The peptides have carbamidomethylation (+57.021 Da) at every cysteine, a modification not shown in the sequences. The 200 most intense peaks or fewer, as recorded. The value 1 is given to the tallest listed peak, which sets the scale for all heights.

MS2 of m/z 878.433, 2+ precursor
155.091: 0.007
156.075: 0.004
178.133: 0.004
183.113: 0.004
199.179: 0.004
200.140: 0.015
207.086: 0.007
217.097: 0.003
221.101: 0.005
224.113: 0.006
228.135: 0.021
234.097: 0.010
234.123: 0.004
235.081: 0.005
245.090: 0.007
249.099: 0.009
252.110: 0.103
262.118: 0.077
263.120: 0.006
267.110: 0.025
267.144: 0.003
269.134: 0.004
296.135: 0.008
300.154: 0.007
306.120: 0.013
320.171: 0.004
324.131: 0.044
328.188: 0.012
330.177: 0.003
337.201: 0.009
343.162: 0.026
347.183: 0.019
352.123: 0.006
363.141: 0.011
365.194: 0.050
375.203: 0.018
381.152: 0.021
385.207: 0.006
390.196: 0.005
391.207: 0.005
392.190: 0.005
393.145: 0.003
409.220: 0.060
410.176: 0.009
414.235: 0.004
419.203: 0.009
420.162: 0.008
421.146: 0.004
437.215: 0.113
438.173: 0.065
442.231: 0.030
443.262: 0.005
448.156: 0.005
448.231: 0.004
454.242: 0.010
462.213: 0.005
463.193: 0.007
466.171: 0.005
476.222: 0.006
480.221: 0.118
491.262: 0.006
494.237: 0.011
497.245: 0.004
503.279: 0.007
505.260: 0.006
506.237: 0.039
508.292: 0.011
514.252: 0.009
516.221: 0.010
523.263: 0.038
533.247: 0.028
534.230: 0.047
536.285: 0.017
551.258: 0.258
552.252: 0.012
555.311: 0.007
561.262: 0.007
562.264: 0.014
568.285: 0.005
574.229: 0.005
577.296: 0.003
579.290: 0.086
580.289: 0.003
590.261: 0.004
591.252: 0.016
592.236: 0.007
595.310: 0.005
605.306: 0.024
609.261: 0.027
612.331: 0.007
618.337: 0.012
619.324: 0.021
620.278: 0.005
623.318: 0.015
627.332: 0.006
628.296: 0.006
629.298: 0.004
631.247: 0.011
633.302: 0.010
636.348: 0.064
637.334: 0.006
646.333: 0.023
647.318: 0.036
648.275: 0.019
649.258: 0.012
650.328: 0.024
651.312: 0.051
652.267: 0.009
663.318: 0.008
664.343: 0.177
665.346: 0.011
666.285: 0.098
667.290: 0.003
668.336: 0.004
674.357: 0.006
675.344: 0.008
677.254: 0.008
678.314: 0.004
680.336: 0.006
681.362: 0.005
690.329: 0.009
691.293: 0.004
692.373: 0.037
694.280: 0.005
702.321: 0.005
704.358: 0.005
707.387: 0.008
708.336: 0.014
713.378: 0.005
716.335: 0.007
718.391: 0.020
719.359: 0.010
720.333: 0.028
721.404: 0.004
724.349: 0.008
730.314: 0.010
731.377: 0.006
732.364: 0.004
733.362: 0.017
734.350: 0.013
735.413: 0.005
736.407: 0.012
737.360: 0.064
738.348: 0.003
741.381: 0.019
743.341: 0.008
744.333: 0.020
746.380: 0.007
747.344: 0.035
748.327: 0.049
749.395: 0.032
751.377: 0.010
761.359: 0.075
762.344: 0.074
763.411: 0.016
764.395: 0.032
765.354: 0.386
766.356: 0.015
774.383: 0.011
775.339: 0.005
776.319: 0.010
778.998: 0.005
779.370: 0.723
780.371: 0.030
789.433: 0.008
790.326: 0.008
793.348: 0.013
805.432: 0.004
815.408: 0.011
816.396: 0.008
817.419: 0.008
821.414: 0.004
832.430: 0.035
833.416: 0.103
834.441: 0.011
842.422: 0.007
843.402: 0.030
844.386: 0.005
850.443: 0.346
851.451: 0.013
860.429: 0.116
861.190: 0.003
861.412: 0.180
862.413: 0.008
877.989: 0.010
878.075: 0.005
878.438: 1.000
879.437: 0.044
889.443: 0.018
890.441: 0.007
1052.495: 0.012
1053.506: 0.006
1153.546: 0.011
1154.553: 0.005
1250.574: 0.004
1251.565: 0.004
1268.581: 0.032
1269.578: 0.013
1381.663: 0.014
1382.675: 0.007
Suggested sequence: FNIIDTYGNNTLQDK - 0.90
Molecular formula: C77H118N20O27
Theoretical neutral mass: 1754.8475 Da
Explained intensity: 20%
Bond coverage: 9 of 14
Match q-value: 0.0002
Peak identities: y3 (390.196), y4 (503.279), y7 (832.430), y8 (889.443), y9 (1052.495), y10 (1153.546), y11 (1268.581), y12 (1381.663), b2 (262.118), b3 (375.203), b6 (704.358), y10-H2O++ (568.285), y11-H2O (1250.574), y11-NH3 (1251.565), b2-NH3 (245.090), a2 (234.123), precursor++ (878.438), b2 M+1 (263.120), y8 M+1 (890.441), y9 M+1 (1053.506), y10 M+1 (1154.553), y11 M+1 (1269.578), y12 M+1 (1382.675)

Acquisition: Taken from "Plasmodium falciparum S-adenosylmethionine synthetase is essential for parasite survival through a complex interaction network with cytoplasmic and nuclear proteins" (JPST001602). Recorded for this sample: organism: Plasmodium falciparum; strain: NF54; extract: streptavidin pull-down of biotinylated proteins; method: nanoLC-MS/MS Orbitrap Exploris 480 DDA positive mode. Cleaved with trypsin. The method of fragmentation was HCD.